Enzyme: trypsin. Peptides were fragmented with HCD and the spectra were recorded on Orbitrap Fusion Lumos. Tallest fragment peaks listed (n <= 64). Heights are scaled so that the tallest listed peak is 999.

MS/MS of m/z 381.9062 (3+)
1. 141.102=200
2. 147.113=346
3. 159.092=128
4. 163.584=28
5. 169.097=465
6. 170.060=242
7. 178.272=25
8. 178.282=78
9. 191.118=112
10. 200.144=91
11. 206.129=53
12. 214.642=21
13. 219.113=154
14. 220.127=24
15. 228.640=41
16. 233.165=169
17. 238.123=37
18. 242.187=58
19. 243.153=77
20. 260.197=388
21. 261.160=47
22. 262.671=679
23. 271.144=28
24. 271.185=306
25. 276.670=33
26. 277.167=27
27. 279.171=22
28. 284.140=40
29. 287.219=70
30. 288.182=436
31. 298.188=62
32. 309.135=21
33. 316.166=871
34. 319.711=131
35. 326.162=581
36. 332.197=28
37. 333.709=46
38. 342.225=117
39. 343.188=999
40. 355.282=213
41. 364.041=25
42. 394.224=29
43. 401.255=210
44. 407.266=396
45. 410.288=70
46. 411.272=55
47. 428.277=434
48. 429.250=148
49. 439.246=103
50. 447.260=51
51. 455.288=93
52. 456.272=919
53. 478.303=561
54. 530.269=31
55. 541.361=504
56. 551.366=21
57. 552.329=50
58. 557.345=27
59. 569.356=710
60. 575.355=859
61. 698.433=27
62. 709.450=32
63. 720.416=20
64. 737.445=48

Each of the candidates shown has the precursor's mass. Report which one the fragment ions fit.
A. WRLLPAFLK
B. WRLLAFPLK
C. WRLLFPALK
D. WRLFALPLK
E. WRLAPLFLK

WRLLPAFLK, labeled A.

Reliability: near certain
Peak labels: 147.113 [y1+]; 260.197 [y2+]; 407.266 [y3+]; 478.303 [y4+]; 575.355 [y5+]; 288.182 [y5++]; 343.188 [b2+]; 456.272 [b3+]; 228.640 [b3++]; 569.356 [b4+]; 333.709 [b5++]; 737.445 [b6+]; 242.187 [y2-H2O+]; 326.162 [b2-NH3+]; 163.584 [b2-NH3++]; 439.246 [b3-NH3+]; 220.127 [b3-NH3++]; 552.329 [b4-NH3+]; 276.670 [b4-NH3++]; 720.416 [b6-NH3+]; 428.277 [a3+]; 541.361 [a4+]; 709.450 [a6+]; 141.102 [PA-CO internal]; 169.097 [PA internal]; 191.118 [AF-CO internal]; 219.113 [AF internal]; 233.165 [FL-CO internal]; 261.160 [FL internal]; 316.166 [PAF internal]; 332.197 [AFL internal]; 429.250 [LPAF internal]; 159.092 [imm(W)]